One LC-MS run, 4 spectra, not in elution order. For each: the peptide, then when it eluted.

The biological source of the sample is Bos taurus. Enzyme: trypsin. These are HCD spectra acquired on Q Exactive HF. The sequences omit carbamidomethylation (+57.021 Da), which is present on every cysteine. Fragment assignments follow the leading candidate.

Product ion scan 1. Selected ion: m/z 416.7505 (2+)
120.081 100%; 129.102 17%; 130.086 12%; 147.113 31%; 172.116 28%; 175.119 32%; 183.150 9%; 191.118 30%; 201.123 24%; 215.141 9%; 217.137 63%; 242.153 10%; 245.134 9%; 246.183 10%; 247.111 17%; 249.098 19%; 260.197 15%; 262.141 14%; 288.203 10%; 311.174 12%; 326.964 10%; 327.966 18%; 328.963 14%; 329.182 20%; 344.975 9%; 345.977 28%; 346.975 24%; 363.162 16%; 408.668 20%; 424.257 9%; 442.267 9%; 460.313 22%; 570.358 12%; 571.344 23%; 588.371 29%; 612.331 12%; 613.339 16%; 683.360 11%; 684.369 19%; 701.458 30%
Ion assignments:
m/z 147.113: y1+ +K
m/z 260.197: y2+ +I
m/z 460.313: y4+ +SL
m/z 588.371: y5+ +Q
m/z 701.458: y6+ +L
m/z 245.134: b2+ +ML
m/z 129.102: y1-H2O+
m/z 130.086: y1-NH3+
m/z 570.358: y5-H2O+
m/z 571.344: y5-NH3+
m/z 217.137: a2+
m/z 311.174: int. LQS-H2O
m/z 329.182: int. LQS
m/z 442.267: int. LQSL
Possible sequences:
- MLQSLIK | 99%
Recorded at 29.2 min

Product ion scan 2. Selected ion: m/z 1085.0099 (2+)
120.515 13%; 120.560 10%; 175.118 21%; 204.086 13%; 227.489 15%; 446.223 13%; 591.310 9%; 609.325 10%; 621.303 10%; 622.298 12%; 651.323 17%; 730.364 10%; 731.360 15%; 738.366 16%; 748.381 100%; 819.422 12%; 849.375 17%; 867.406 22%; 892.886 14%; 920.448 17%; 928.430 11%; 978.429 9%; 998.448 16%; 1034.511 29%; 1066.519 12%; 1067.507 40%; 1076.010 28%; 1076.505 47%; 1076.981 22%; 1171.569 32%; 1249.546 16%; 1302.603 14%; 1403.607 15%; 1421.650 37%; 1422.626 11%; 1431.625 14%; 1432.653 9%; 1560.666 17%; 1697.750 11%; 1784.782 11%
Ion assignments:
m/z 175.118: y1+ +R
m/z 651.323: y6+
m/z 748.381: y7+ +P
m/z 819.422: y8+ +A
m/z 920.448: y9+ +T
m/z 1034.511: y10+ +N
m/z 1171.569: y11+ +H
m/z 1302.603: y12+ +M
m/z 1431.625: y13+ +E
m/z 1560.666: y14+ +E
m/z 1697.750: y15+ +H
m/z 849.375: y15++
m/z 1784.782: y16+ +S
m/z 892.886: y16++
m/z 928.430: y17++ +A
m/z 609.325: b6+
m/z 738.366: b7+ +E
m/z 867.406: b8+ +E
m/z 998.448: b9+ +M
m/z 1249.546: b11+ +HN
m/z 1421.650: b13+ +TA
m/z 731.360: y7-NH3+
m/z 591.310: b6-H2O+
m/z 1403.607: b13-H2O+
m/z 1076.010: parent-H2O++
m/z 1076.505: parent-NH3++
Possible sequences:
- LTVASHEEMHNTAPPGQGHR | 99%
Recorded at 11.2 min

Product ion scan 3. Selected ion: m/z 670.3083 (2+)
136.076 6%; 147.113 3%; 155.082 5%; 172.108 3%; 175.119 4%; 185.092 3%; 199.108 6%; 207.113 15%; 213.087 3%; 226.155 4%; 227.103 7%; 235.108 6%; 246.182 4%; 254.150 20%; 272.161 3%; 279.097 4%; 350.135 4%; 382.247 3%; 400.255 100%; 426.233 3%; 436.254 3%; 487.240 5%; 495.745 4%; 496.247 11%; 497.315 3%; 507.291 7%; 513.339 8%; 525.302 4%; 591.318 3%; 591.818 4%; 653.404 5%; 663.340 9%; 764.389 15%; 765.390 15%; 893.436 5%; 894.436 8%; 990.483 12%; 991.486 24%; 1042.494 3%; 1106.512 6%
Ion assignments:
m/z 175.119: y1+ +R
m/z 663.340: y7+
m/z 764.389: y8+ +T
m/z 893.436: y9+ +E
m/z 990.483: y10+ +P
m/z 495.745: y10++
m/z 235.108: b2+ +AY
m/z 350.135: b3+ +D
m/z 207.113: a2+
m/z 136.076: imm Y
Possible sequences:
- AYDPETGSSSGIR | 99%
Recorded at 15.3 min

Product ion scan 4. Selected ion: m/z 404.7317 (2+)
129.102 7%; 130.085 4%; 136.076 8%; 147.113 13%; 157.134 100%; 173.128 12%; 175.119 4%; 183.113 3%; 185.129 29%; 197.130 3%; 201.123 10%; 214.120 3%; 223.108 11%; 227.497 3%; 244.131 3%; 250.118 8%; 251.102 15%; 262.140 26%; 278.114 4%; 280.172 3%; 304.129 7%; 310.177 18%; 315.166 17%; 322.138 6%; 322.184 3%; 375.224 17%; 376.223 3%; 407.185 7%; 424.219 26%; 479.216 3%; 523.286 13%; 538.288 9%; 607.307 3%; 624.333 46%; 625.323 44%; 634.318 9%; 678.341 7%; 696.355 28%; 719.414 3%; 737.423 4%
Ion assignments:
m/z 147.113: y1+ +K
m/z 310.177: y2+ +Y
m/z 424.219: y3+ +N
m/z 523.286: y4+ +V
m/z 624.333: y5+ +T
m/z 737.423: y6+ +L
m/z 185.129: b2+ +AL
m/z 129.102: y1-H2O+
m/z 130.085: y1-NH3+
m/z 607.307: y5-NH3+
m/z 719.414: y6-H2O+
m/z 157.134: a2+
m/z 173.128: int. TV-CO
m/z 183.113: int. TV-H2O
m/z 201.123: int. TV
m/z 214.120: int. VN
m/z 250.118: int. NY-CO
m/z 278.114: int. NY
m/z 315.166: int. TVN
m/z 136.076: imm Y
Possible sequences:
- ALTVNYK | 99%
Recorded at 17.5 min